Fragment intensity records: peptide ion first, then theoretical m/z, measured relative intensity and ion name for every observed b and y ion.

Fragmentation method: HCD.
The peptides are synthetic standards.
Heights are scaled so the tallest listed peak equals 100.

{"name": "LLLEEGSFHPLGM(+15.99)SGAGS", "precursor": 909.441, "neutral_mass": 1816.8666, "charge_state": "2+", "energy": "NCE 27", "moz": [1704.79, 1655.81, 1591.71, 1584.77, 1527.75, 1478.62, 1440.72, 1349.58, 1293.68, 1236.66, 1220.54, 1163.52, 1123.58, 1076.48, 1026.53, 929.41, 889.47, 856.92, 852.90, 828.41, 796.36, 792.89, 792.36, 742.40, 739.81, 720.86, 695.30, 675.29, 647.35, 598.34, 582.22, 525.20, 469.30, 378.16, 340.26, 291.13, 234.11, 227.18, 163.07, 106.05], "rel": [0.7, 1.3, 24.0, 1.9, 11.8, 30.5, 10.1, 31.1, 5.0, 16.1, 42.7, 12.7, 4.0, 9.5, 20.7, 12.8, 2.7, 4.0, 2.4, 6.4, 13.2, 5.4, 43.0, 3.0, 2.7, 3.4, 2.0, 2.2, 1.2, 8.3, 8.8, 2.4, 15.9, 12.1, 25.7, 3.8, 2.5, 100.0, 5.8, 0.8], "ion": ["y17", "b16", "y16", "b15", "b14", "y15", "b13", "y14", "b12", "b11", "y13", "y12", "b10", "y11", "b9", "y10", "b8", "b17^2+", "y17^2+", "b16^2+", "y16^2+", "b15^2+", "y9", "b7", "y15^2+", "b13^2+", "y8", "y14^2+", "b12^2+", "b5", "y7", "y6", "b4", "y5", "b3", "y4", "y3", "b2", "y2", "y1"]}

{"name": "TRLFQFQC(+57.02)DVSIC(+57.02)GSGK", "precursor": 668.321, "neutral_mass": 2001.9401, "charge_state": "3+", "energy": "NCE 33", "moz": [1196.55, 1082.46, 922.43, 921.49, 873.40, 807.40, 793.44, 748.37, 708.33, 646.37, 621.30, 541.27, 518.31, 508.22, 397.22, 371.24, 348.19, 323.69, 291.17, 258.16, 204.13, 186.12, 147.11], "rel": [23.5, 25.4, 34.1, 34.5, 5.2, 31.3, 41.2, 3.8, 86.8, 100.0, 28.9, 6.1, 34.2, 74.6, 8.4, 6.0, 32.3, 11.9, 14.0, 12.8, 12.3, 5.5, 30.7], "ion": ["b9", "y10", "y9", "b7", "y15^2+", "y8", "b6", "b12^2+", "y7", "b5", "y6", "b8^2+", "b4", "y5", "b6^2+", "b3", "y4", "b5^2+", "y3", "b2", "y2", "b3^2+", "y1"]}

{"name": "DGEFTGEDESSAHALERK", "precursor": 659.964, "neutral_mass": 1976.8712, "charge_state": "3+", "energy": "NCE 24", "moz": [903.42, 838.90, 765.36, 714.84, 686.33, 621.81, 616.38, 564.29, 550.21, 449.17, 302.10, 173.06, 147.11], "rel": [3.8, 85.4, 100.0, 82.0, 11.0, 12.6, 1.9, 3.9, 8.9, 11.3, 45.9, 12.3, 1.8], "ion": ["y16^2+", "y15^2+", "y14^2+", "y13^2+", "y12^2+", "y11^2+", "y5", "y10^2+", "b5", "b4", "b3", "b2", "y1"]}

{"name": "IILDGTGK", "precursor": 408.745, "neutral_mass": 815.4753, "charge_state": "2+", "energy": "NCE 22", "moz": [703.40, 590.31, 477.23, 455.29, 362.20, 352.20, 340.26, 305.18, 295.66, 227.18, 204.13, 147.11], "rel": [17.1, 100.0, 8.8, 0.2, 6.1, 1.5, 0.8, 0.5, 0.7, 27.1, 1.2, 2.8], "ion": ["y7", "y6", "y5", "b4", "y4", "y7^2+", "b3", "y3", "y6^2+", "b2", "y2", "y1"]}

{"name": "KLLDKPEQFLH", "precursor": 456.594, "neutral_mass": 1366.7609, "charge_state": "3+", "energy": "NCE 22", "moz": [1099.61, 1013.51, 952.55, 898.48, 824.49, 770.38, 673.33, 620.34, 606.85, 563.80, 550.31, 544.29, 507.26, 476.78, 470.30, 449.74, 416.23, 412.75, 385.70, 355.27, 348.23, 299.70, 272.65, 269.16, 242.19, 156.08], "rel": [0.6, 2.0, 0.6, 0.9, 0.6, 10.0, 1.8, 100.0, 16.6, 81.8, 5.4, 3.5, 14.1, 1.4, 7.7, 12.3, 3.1, 2.9, 24.9, 4.0, 1.3, 0.6, 0.4, 3.5, 8.7, 60.9], "ion": ["b9", "y8", "b8", "y7", "b7", "y6", "y5", "y10^2+", "b10^2+", "y9^2+", "b9^2+", "y4", "y8^2+", "b8^2+", "b4", "y7^2+", "y3", "b7^2+", "y6^2+", "b3", "b6^2+", "b5^2+", "y4^2+", "y2", "b2", "y1"]}

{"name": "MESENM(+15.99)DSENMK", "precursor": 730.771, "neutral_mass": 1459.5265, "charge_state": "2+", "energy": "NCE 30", "moz": [1329.49, 1200.45, 1113.42, 984.38, 870.33, 723.30, 608.27, 600.73, 521.24, 492.69, 392.20, 348.12, 278.15, 261.09, 147.11], "rel": [7.9, 92.5, 22.6, 61.1, 27.2, 46.1, 41.4, 9.5, 9.8, 21.4, 22.2, 23.4, 19.9, 100.0, 11.8], "ion": ["y11", "y10", "y9", "y8", "y7", "y6", "y5", "y10^2+", "y4", "y8^2+", "y3", "b3", "y2", "b2", "y1"]}

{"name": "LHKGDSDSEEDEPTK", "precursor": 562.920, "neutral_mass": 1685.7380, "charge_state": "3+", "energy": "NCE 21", "moz": [934.40, 847.37, 770.82, 718.80, 718.33, 671.77, 607.25, 589.28, 549.74, 485.22, 467.70, 377.18, 359.67, 345.21, 251.15], "rel": [48.5, 49.0, 36.1, 50.5, 80.0, 50.0, 40.7, 62.9, 51.5, 100.0, 44.2, 93.4, 31.9, 30.0, 32.9], "ion": ["y8", "y7", "b14^2+", "y13^2+", "y6", "b12^2+", "b11^2+", "y5", "b10^2+", "b9^2+", "y8^2+", "b7^2+", "y6^2+", "y3", "b2"]}

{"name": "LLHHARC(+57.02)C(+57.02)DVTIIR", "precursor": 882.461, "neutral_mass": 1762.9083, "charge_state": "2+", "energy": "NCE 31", "moz": [1589.80, 1476.72, 1163.52, 769.38, 738.86, 682.32, 601.40, 582.26, 501.29, 364.23, 175.12], "rel": [25.5, 16.3, 75.0, 21.1, 16.6, 12.6, 100.0, 8.7, 14.6, 22.8, 60.8], "ion": ["b13", "b12", "b9", "y12^2+", "b12^2+", "b11^2+", "y5", "b9^2+", "b4", "b3", "y1"]}

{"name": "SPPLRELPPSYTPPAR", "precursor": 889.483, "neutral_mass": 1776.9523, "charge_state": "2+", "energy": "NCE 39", "moz": [1338.71, 1237.66, 1227.64, 1098.59, 985.51, 888.46, 797.44, 793.46, 440.26, 282.14, 185.09, 175.12], "rel": [16.9, 18.0, 24.6, 23.6, 79.2, 19.0, 15.6, 23.6, 60.7, 15.3, 32.7, 100.0], "ion": ["b12", "b11", "y11", "y10", "y9", "y8", "y14^2+", "b7", "y4", "b3", "b2", "y1"]}

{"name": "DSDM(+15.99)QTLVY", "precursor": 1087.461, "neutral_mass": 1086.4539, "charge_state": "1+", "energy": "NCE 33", "moz": [906.39, 807.32, 694.23, 593.19, 465.13, 318.09, 281.15, 203.07], "rel": [6.9, 36.6, 88.3, 42.6, 100.0, 61.7, 7.5, 5.8], "ion": ["b8", "b7", "b6", "b5", "b4", "b3", "y2", "b2"]}

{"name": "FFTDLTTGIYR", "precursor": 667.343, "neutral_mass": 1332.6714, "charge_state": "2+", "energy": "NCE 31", "moz": [1186.61, 1039.54, 938.49, 883.42, 826.40, 823.47, 725.35, 710.38, 624.30, 609.34, 593.81, 520.27, 511.22, 508.29, 451.27, 412.24, 396.19, 338.18, 295.14, 175.12], "rel": [8.6, 100.0, 39.1, 0.3, 0.2, 40.9, 0.7, 71.2, 1.5, 37.0, 0.5, 0.3, 6.1, 22.8, 3.8, 0.4, 7.7, 11.8, 50.5, 10.6], "ion": ["y10", "y9", "y8", "b8", "b7", "y7", "b6", "y6", "b5", "y5", "y10^2+", "y9^2+", "b4", "y4", "y3", "y7^2+", "b3", "y2", "b2", "y1"]}

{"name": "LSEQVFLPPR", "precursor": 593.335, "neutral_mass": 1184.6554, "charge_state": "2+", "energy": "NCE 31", "moz": [1072.58, 985.55, 856.50, 817.45, 728.45, 704.36, 629.38, 557.29, 482.31, 458.22, 428.76, 369.22, 330.17, 272.17, 201.12, 175.12], "rel": [15.1, 13.9, 22.8, 0.9, 45.5, 4.2, 97.6, 6.2, 28.1, 12.5, 0.6, 100.0, 2.9, 5.4, 10.4, 10.0], "ion": ["y9", "y8", "y7", "b7", "y6", "b6", "y5", "b5", "y4", "b4", "y7^2+", "y3", "b3", "y2", "b2", "y1"]}

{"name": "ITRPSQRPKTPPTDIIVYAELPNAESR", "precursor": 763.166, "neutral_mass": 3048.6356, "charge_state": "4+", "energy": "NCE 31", "moz": [1248.62, 1149.55, 1132.62, 1068.10, 1032.58, 986.49, 951.05, 915.45, 901.52, 844.98, 788.43, 786.41, 712.40, 688.72, 673.33, 634.37, 601.35, 576.27, 575.28, 563.65, 525.96, 462.23, 393.71, 391.19, 371.24, 337.17, 262.15, 215.14, 175.12], "rel": [7.3, 20.3, 10.0, 3.7, 5.6, 22.7, 28.5, 30.4, 35.5, 45.9, 38.0, 20.8, 2.3, 3.9, 100.0, 13.7, 21.8, 5.0, 1.3, 28.3, 15.7, 3.2, 2.7, 1.4, 2.6, 13.1, 8.3, 3.2, 5.7], "ion": ["y11", "y10", "b20^2+", "b19^2+", "b18^2+", "y9", "b17^2+", "y8", "b16^2+", "b15^2+", "b14^2+", "y7", "b19^3+", "b18^3+", "y6", "b17^3+", "b16^3+", "y5", "y10^2+", "b15^3+", "b14^3+", "y4", "y7^2+", "y3", "b3", "y6^2+", "y2", "b2", "y1"]}